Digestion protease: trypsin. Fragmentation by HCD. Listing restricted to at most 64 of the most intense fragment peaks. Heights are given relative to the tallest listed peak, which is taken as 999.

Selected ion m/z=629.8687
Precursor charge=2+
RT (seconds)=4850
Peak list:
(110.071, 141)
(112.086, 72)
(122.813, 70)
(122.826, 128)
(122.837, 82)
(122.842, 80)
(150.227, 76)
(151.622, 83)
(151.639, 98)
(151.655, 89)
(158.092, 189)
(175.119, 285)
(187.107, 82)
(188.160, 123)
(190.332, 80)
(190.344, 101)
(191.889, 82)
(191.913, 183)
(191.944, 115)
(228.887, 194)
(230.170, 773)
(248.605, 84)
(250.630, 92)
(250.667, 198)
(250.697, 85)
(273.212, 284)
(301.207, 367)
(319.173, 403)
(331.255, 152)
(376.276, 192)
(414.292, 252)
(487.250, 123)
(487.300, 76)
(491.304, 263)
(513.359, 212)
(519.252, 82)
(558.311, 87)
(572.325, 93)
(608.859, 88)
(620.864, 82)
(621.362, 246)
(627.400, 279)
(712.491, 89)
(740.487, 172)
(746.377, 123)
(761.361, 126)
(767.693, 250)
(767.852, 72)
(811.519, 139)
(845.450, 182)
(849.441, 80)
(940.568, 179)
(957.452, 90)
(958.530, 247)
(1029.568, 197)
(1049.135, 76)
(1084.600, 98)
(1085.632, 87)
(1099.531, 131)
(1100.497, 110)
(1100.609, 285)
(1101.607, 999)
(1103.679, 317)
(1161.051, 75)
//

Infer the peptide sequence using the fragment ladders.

The 2+ precursor at m/z 629.8687 corresponds to a neutral mass of 1257.723 Da.

Starting from water plus a proton (19.018), the y series reads from the C-terminus:
y1 175.119: +156.101 = R
y3 319.173: +144.054 = perhaps G + S (order unknown)
y5 519.252: +200.079 = perhaps A + E, or C + P (order unknown)
y7 746.377: +227.125 = perhaps A + R, or L/I + N, or Q + V (order unknown)
y8 845.450: +99.073 = V
y9 958.530: +113.080 = L/I
From the end of the y ladder to the whole peptide (MH+): 300.20 = A with the terminal +229.16

Beginning at a proton (1.007), read the b ions from the N-terminus:
b1 301.207: +300.200 = A with the terminal +229.16
b2 414.292: +113.085 = L/I
b3 513.359: +99.067 = V
b4 627.400: +114.041 = N
b5 740.487: +113.087 = L/I
b6 811.519: +71.032 = A
b7 940.568: +129.049 = E
What remains between the final b ion and the whole peptide (MH+, less water)? 300.15 = a stretch of undetermined residues

That gives [TMT6plex]-ALVNLAE<gap 144.054>R; these steps do not settle the rest. Mass does not tell L from I, so L stands for either.

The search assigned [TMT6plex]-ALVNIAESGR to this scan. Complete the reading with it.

144.054 = SG (calculated 144.053)
The whole peptide comes to 1257.724 Da, against 1257.723 measured.

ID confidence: 99%
Peaks accounted for: y1 175.119; y3 319.173; y5 519.252; y7 746.377; y8 845.450; y9 958.530; b1 301.207; b2 414.292; b3 513.359; b4 627.400; b5 740.487; b6 811.519; b7 940.568; y1-NH3 158.092; a1 273.212; a5 712.491; prec-H2O++ 620.864; prec-NH3++ 621.362; Imm-R-NH3 112.086; tag ion 230.170